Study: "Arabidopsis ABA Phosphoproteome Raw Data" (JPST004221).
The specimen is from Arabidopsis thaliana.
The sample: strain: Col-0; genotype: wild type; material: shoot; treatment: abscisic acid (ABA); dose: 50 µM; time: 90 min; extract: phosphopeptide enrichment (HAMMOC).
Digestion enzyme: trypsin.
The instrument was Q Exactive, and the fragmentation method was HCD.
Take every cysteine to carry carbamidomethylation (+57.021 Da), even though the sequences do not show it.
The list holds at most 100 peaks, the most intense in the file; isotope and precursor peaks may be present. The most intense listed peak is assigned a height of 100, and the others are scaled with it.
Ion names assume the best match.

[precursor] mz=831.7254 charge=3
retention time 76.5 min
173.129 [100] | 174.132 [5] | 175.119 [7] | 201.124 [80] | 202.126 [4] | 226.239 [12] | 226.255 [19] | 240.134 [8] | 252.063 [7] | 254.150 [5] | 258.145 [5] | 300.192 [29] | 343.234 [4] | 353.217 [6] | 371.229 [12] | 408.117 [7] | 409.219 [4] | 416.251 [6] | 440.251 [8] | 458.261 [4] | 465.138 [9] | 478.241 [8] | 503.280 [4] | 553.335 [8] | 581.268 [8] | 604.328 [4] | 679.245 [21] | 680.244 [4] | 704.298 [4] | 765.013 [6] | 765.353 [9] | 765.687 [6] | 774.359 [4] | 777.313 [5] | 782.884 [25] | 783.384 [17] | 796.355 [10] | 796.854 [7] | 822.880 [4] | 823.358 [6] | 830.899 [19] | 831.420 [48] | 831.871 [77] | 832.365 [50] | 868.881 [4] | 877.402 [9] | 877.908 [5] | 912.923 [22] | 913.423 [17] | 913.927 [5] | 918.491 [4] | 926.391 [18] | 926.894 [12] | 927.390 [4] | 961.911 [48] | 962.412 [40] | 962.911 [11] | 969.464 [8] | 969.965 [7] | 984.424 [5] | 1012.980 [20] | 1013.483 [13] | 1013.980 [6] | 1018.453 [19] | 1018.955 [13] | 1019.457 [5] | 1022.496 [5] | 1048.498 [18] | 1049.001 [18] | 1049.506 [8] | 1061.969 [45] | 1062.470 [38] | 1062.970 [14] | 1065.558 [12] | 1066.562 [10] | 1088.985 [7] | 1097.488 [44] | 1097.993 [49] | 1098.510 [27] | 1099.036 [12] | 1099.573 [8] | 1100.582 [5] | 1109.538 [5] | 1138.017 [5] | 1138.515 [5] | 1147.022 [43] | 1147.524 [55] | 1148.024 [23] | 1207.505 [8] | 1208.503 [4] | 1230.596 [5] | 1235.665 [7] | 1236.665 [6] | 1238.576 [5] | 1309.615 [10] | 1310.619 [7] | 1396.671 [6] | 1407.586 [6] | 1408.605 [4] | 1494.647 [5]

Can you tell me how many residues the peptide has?
Number of residues: 24.

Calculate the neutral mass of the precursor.
Take the m/z, subtract 1.00728, multiply what remains by 3, and you get 2492.154 Da.

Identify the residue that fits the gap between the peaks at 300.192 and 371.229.
Here the gap is 71.037, a match for alanine (A) with its residue mass of 71.037.

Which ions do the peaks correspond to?
a2	173.129
b2	201.124
y22²⁺ M+1	1147.524
y21²⁺ M+1	1097.993
y18²⁺	961.911
y20²⁺	1061.969
y21²⁺	1097.488
y22²⁺	1147.022
y18²⁺ M+1	962.412
y20²⁺ M+1	1062.470
b3	300.192
y22²⁺ M+2	1148.024
y18-H3PO4²⁺	912.923
y20-H3PO4²⁺	1012.980
y19²⁺	1018.453
y17²⁺	926.391
y21-H3PO4²⁺	1048.498
y21-H3PO4²⁺ M+1	1049.001
y18-H3PO4²⁺ M+1	913.423
y20²⁺ M+2	1062.970
y19²⁺ M+1	1018.955
y20-H3PO4²⁺ M+1	1013.483
y17²⁺ M+1	926.894
b4	371.229
y18²⁺ M+2	962.911
y13-H3PO4	1309.615
y22³⁺ M+1	765.353
y17-H3PO4²⁺	877.402
y21-H3PO4²⁺ M+2	1049.506
y19-H3PO4²⁺	969.464
internal VAS-H2O	240.134
y4-H3PO4	478.241
b6-H2O	553.335
y11	1207.505
b5-H2O	440.251
y13-H3PO4 M+1	1310.619
y19-H3PO4²⁺ M+1	969.965
y1	175.119
y20-H3PO4²⁺ M+2	1013.980
y13	1407.586
b4-H2O	353.217
y22³⁺	765.013
y22³⁺ M+2	765.687
y17-H3PO4²⁺ M+1	877.908
y11-H3PO4	1109.538
y18-H3PO4²⁺ M+2	913.927
y19²⁺ M+2	1019.457
y22-H2O²⁺ M+1	1138.515
y10-H3PO4	1022.496
y22-H2O²⁺	1138.017
internal VAS	258.145
y12-H3PO4	1238.576
a2 M+1	174.132
a4	343.234
y16²⁺	868.881
b5	458.261
y11 M+1	1208.503
y3	409.219
y17²⁺ M+2	927.390
y13²⁺	704.298
b2 M+1	202.126

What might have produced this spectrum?
TVVASIADETVAESSGTGNKS(+79.97)FSR (confidence 95%)